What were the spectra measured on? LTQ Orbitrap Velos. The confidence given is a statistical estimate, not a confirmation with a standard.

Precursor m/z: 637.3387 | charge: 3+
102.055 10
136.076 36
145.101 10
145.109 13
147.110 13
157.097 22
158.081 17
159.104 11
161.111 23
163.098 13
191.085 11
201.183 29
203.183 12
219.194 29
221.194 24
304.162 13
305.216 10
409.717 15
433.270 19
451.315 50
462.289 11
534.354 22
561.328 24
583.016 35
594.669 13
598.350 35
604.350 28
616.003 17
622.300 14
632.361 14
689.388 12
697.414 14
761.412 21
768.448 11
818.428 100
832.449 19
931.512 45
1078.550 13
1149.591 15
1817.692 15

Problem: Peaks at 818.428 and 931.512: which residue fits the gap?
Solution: It works out to 113.084, which fits leucine or isoleucine (L/I) (residue mass 113.084).

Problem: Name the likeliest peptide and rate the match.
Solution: (itraq8)-QQAGEIM(ox)AYM(ox)K(itraq8)
ID confidence: confident, 99%

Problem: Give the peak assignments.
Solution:
m/z 102.055: imm E
m/z 136.076: imm Y
m/z 305.216: tag ion
m/z 433.270: b1
m/z 451.315: y1
m/z 534.354: y2-64
m/z 561.328: b2
m/z 598.350: y2
m/z 616.003: prec-64(3+)
m/z 632.361: b3
m/z 689.388: b4
m/z 697.414: y3-64
m/z 761.412: y3
m/z 768.448: y4-64
m/z 818.428: b5
m/z 832.449: y4
m/z 931.512: b6
m/z 1078.550: b7
m/z 1149.591: b8

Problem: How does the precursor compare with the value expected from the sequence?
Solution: The calculated m/z comes out at 637.3372, for an error of +2.3 ppm.